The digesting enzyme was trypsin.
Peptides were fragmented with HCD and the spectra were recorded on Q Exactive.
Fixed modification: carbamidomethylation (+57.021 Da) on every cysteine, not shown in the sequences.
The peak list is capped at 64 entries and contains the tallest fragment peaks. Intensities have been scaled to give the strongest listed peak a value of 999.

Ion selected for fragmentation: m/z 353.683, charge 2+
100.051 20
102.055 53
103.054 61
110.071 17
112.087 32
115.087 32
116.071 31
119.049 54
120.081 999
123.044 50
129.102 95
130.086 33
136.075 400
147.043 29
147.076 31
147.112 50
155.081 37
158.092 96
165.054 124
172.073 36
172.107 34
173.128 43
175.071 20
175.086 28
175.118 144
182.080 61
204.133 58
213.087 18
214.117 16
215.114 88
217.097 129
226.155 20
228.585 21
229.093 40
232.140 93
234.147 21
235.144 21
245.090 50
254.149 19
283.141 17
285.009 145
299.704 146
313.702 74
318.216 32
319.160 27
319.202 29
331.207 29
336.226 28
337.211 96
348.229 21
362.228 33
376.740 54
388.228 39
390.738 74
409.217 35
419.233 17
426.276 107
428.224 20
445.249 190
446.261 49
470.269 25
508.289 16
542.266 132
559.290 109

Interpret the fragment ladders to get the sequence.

The neutral mass calculated from the precursor m/z 353.683 and charge 2+ is 705.351 Da.

Start at 19.018 (water plus a proton) and follow the y series from the C-terminus:
y1 175.118: +156.100 = R
y2 232.140: +57.022 = G
y3 331.207: +99.067 = V
y4 388.228: +57.021 = G
y5 445.249: +57.021 = G
y6 559.290: +114.041 = N
Final y -> MH+: 147.07 = F

Sequence matched: FNGGVGR (theoretical mass 705.356 Da).

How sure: high, 90%
Peak annotations:
- 112.09: Imm-R-NH3
- 120.08: Imm-F
- 158.09: y1-NH3
- 175.12: y1
- 214.12: int(GGV)
- 215.11: y2-NH3
- 229.09: int(NGG)
- 232.14: y2
- 245.09: b2-NH3
- 331.21: y3
- 388.23: y4
- 428.22: y5-NH3
- 445.25: y5
- 542.27: y6-NH3
- 559.29: y6